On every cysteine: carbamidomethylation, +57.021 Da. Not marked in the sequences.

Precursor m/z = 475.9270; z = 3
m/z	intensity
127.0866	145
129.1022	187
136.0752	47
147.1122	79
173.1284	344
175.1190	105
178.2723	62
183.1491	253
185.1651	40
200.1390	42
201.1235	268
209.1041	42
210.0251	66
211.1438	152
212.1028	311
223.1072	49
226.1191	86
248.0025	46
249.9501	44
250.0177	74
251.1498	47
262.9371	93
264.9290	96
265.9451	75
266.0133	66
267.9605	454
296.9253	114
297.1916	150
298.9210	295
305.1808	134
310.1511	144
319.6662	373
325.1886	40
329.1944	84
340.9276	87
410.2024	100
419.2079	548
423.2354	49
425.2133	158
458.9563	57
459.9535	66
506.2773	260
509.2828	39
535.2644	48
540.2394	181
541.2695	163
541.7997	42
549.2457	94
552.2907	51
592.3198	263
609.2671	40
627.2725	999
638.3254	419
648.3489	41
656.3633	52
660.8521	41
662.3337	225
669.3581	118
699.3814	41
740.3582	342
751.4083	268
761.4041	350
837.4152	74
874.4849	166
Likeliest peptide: AK(carb)TAHIVLEDGTK
Certainty: tentative, 60%
Not ruled out: (carb)-AKTAHIVLEDGTK, speculative, 20%
The fragments leave the site open.
Measured neutral mass: 1424.759 Da
Fragment annotation under the best match: [(147.11, "y1+"), (305.18, "y3+"), (549.25, "y5+"), (662.33, "y6+"), (761.40, "y7+"), (874.48, "y8+"), (506.28, "y9++"), (541.80, "y10++"), (592.32, "y11++"), (552.29, "b5+"), (129.10, "y1-H2O+"), (669.36, "y12-NH3++"), (226.12, "b2-NH3+"), (535.26, "b5-NH3+"), (648.35, "b6-NH3+")]

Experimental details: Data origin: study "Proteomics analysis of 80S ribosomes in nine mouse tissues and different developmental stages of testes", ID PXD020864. Taxonomy: Mus musculus. The sample: material: liver; time: adult; extract: 80S ribosome (monosome) proteins. Protease: trypsin. The instrument was Orbitrap Fusion Lumos, and the fragmentation method was HCD.